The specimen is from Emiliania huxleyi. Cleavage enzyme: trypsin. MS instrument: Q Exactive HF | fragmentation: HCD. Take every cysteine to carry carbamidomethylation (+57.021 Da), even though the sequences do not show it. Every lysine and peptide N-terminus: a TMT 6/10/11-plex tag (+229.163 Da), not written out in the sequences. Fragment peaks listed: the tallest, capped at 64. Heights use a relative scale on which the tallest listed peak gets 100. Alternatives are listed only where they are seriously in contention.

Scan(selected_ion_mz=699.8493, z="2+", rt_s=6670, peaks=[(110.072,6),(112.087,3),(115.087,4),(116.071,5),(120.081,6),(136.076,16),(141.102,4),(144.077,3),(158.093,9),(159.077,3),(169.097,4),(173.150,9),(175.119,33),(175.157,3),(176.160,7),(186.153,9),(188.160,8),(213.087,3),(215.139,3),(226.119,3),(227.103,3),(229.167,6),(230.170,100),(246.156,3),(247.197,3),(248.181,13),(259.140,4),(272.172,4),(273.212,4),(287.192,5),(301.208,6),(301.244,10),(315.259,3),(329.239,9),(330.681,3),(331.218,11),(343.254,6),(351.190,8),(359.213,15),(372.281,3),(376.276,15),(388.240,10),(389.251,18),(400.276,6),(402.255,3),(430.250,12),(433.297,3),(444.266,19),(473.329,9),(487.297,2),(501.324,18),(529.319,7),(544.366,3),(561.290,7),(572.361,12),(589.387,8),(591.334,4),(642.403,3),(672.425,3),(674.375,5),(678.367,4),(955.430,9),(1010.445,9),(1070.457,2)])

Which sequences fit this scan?
VDFSGCDLTR (secure)

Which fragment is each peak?
mz,ion
112.087,imm R-NH3
120.081,imm F
158.093,y1-NH3
175.119,y1
230.170,whole tag
259.140,y2-NH3
301.244,a1
329.239,b1
389.251,y3
444.266,b2
591.334,b3
678.367,b4
955.430,y8
1010.445,b7
1070.457,y9